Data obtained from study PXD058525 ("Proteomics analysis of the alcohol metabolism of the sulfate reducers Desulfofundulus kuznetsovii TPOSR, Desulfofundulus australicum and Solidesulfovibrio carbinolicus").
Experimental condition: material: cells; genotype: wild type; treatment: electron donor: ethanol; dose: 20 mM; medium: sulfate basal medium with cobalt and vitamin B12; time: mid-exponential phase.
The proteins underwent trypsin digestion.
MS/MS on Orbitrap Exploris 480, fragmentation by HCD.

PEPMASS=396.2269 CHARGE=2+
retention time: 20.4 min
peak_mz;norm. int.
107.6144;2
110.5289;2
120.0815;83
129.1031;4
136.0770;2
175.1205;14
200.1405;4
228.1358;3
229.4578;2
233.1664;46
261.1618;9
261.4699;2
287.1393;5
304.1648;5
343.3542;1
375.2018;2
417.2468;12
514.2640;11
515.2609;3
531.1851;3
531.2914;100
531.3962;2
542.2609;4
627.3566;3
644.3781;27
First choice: FIGIGER 0.65; else FLDAIGR 0.25
Measured neutral mass: 790.439 Da
Peaks accounted for (best match): 120.0815 = immonium F, 175.1205 = y1, 228.1358 = internal-GIG, 233.1664 = a2, 261.1618 = b2, 287.1393 = y2-NH3, 304.1648 = y2, 514.2640 = y5-NH3, 531.2914 = y5, 627.3566 = y6-NH3, 644.3781 = y6